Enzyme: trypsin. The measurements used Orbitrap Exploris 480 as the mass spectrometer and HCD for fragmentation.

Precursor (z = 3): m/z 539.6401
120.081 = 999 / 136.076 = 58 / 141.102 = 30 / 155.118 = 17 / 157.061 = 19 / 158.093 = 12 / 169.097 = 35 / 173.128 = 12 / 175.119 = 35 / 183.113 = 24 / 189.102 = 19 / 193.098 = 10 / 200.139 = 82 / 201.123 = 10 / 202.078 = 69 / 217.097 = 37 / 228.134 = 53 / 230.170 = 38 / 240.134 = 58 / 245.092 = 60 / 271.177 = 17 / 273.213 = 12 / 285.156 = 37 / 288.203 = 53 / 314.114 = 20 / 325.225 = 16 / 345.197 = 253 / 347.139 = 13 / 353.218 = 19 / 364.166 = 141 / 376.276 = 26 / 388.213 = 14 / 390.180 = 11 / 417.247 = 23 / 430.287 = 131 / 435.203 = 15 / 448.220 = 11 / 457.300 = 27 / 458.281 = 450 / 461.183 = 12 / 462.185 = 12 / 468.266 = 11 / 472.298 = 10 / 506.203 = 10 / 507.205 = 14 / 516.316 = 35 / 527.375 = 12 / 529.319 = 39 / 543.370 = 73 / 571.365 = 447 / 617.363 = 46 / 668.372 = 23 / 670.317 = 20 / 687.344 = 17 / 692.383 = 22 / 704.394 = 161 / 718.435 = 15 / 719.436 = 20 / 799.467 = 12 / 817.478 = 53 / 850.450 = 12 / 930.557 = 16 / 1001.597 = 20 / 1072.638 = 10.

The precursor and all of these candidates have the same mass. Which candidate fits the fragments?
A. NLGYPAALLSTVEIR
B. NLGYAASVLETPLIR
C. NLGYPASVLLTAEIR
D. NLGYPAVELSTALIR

Candidate A. Matched ions (b and y): 14 for A, 5 for B, 8 for C and 7 for D.

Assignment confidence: 99%
Explained peaks: {"136.076": "immonium Y", "158.093": "y1-NH3", "175.119": "y1", "200.139": "a2", "228.134": "b2", "271.177": "y2-NH3", "285.156": "b3", "288.203": "y2", "417.247": "y3", "448.220": "b4", "516.316": "y4", "617.363": "y5", "670.317": "b7-NH3", "687.344": "b7", "704.394": "y6", "799.467": "y7-H2O", "817.478": "y7", "930.557": "y8", "1001.597": "y9", "1072.638": "y10"}